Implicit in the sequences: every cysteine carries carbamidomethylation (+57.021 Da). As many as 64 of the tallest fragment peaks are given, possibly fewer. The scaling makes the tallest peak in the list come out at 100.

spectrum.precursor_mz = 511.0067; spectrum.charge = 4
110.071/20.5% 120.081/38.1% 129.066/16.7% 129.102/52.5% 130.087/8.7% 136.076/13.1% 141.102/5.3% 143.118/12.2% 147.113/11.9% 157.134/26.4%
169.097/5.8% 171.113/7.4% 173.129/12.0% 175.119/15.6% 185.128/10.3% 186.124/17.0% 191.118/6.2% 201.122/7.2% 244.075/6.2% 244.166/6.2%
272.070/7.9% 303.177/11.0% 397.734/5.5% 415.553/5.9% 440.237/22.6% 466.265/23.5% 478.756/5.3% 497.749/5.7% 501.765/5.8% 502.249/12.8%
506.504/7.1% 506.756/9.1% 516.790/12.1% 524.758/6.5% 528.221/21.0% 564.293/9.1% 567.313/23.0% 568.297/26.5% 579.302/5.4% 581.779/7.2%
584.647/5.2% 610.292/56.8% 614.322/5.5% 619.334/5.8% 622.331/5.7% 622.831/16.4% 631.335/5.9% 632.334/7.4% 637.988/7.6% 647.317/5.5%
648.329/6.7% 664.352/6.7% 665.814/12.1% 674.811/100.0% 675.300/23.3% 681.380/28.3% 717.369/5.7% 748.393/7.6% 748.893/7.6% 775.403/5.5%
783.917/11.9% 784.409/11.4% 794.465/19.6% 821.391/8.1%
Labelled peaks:
110.07,imm(H)
120.08,imm(F)
175.12,y1
186.12,int(GK)
272.07,b2-H2O
303.18,y2
397.73,y6++
440.24,y3
466.27,y7++
506.50,precursor-H2O++++
506.76,precursor-H2O++++ isotope
516.79,y8++
528.22,b5-H2O
567.31,y9++
568.30,y4
584.65,y15+++
622.33,y10-H2O++
622.83,y10-NH3++
637.99,y16+++
664.35,y5-NH3
675.30,b6-H2O
681.38,y5
748.39,y12++
748.89,y12++ isotope
775.40,y13-NH3++
783.92,y13++
794.47,y6
Interpretation: ECGKAFSQTTHLIQHQR
Posterior probability: 99%
Not ruled out: none found
Theoretical neutral mass: 2039.9959 Da
Share of listed intensity explained: 45%
Observed mass: 2039.998 Da
Order not shown by the fragments: G3-K4, F6-Q8

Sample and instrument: Peptide fragmentation: HCD. The peptides are synthetic standards.